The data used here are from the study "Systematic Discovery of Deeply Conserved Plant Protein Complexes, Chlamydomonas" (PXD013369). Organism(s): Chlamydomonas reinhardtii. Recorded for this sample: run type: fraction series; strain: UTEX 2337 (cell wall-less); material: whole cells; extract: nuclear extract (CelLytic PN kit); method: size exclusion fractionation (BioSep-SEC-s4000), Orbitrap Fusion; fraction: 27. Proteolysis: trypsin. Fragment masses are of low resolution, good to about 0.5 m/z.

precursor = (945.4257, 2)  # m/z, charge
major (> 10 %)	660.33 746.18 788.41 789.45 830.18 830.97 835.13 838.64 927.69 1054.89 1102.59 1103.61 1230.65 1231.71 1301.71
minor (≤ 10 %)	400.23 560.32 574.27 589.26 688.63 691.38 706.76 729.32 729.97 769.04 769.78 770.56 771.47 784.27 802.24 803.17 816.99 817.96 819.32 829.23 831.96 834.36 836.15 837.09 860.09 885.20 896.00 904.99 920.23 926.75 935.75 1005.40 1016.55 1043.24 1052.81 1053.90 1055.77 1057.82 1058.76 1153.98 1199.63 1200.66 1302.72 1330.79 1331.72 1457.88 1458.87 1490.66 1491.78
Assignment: VDPNYAQPWQMC(cam)PQR
Confidence in the match: confident
Elemental formula: C82H120N24O24S2 | Calculated mass: 1888.8349 Da | Error: +1.0 ppm | Share of listed intensity explained: 60% | Protein: Protease Do-like PDZ domain-containing protein (CHLRE_14g617600v5, A8HNV3) | Location: 126-140 | Organism: Chlamydomonas reinhardtii | Order taken from the database: P3-Y5, P13-R15
Ion assignments:
  400.23 y3
  560.32 y4
  589.26 b5
  660.33 b6
  691.38 y5
  771.47 b7-NH3
  788.41 b7
  789.45 b7 isotope
  819.32 y6
  838.64 y13++
  896.00 y14++
  1005.40 y7
  1102.59 y8
  1103.61 y8 isotope
  1199.63 b10
  1200.66 b10 isotope
  1230.65 y9
  1231.71 y9 isotope
  1301.71 y10
  1330.79 b11
  1331.72 b11 isotope
  1490.66 b12
  1491.78 b12 isotope